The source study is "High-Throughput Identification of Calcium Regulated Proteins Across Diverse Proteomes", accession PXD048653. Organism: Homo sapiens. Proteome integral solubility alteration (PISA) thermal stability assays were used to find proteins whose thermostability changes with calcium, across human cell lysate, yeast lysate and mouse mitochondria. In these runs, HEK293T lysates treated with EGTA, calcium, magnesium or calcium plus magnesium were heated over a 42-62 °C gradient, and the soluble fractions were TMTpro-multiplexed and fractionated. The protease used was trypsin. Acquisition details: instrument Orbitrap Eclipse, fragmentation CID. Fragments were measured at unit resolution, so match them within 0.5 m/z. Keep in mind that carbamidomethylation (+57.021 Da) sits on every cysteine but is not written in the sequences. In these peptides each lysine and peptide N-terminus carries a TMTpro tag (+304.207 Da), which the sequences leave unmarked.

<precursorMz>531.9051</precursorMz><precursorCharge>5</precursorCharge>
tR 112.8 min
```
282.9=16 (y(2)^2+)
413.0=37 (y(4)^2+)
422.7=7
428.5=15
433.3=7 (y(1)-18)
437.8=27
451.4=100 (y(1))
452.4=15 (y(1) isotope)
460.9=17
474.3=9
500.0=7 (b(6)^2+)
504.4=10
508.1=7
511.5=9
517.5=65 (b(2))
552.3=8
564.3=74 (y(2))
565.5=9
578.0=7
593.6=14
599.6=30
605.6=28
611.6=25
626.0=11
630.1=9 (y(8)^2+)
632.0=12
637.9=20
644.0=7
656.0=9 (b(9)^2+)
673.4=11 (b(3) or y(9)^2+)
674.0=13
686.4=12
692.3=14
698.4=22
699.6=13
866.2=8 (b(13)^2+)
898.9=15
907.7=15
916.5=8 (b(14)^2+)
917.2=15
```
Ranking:
* VIRPLDQPSSFDATPYIK (0.99)
Share of listed intensity explained: 48% | Protein: Cullin-associated NEDD8-dissociated protein 1 (CAND1, Q86VP6) | Position in protein: 549-566 | Taxon: Homo sapiens | Neutral mass: 2654.489 Da | Order taken from the database: V1-I2, R3-D6, Q7-S9, F11-A13, P15-Y16